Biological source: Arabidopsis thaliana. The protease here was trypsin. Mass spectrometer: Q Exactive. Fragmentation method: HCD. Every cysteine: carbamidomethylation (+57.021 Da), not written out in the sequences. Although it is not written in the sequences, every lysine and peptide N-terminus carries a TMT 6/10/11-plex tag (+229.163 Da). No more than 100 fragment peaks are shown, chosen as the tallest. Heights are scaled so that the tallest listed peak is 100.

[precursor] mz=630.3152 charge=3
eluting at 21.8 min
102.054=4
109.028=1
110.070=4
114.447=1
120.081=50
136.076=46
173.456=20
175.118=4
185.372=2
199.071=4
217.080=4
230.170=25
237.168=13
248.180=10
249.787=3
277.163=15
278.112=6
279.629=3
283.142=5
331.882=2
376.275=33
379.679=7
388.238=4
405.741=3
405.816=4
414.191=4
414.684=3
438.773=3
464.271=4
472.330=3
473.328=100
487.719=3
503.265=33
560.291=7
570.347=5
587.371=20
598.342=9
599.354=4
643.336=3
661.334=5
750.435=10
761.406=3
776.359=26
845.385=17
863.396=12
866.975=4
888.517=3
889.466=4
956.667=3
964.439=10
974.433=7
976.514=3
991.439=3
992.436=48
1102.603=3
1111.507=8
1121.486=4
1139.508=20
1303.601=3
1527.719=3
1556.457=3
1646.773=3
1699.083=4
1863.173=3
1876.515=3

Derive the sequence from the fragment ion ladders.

For the precursor at m/z 630.3152 in charge state 3+, the neutral mass is 1887.924 Da.

For the y series, read from the C-terminus and start from water plus a proton (19.018):
y1 376.275: +357.257 = K(+229.16)
y2 473.328: +97.053 = P
y3 587.371: +114.043 = N
y4 750.435: +163.064 = Y
Step from the last y ion to MH+: 1138.50 = unidentified residues

b series, N-terminal end first, starting from the mass of a proton (1.007):
b2 388.238: +387.231 = possibly A + S, or G + T, after taking off the terminal +229.16 (order not shown)
b3 503.265: +115.027 = possibly D
b4 560.291: +57.026 = G
b5 661.334: +101.043 = T
b6 776.359: +115.025 = D
b7 863.396: +87.037 = S
b8 992.436: +129.040 = E
b9 1139.508: +147.072 = F

Sequence with mass gaps: [gap 387.231][gap 115.027]GTDSEFYNPK.

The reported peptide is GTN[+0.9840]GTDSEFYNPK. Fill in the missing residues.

The gap of 387.231 is [+229.1629]-GT, calculated 387.232.
The gap of 115.027 is N[+0.9840], calculated 115.027.
Whole peptide: calculated 1887.926 Da, measured 1887.924.

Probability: 99%
Explained peaks:
102.054 immonium E
120.081 immonium F
136.076 immonium Y
199.071 TN[+0.9840]-H2O internal
217.080 TN[+0.9840] internal
230.170 intact tag
237.168 y2(2+)
278.112 YN internal
376.275 y1
388.238 b2
473.328 y2
503.265 b3
560.291 b4
570.347 y3-NH3
587.371 y3
661.334 b5
750.435 y4
776.359 b6
845.385 b7-H2O
863.396 b7
964.439 a8
974.433 b8-H2O
992.436 b8
1111.507 a9
1121.486 b9-H2O
1139.508 b9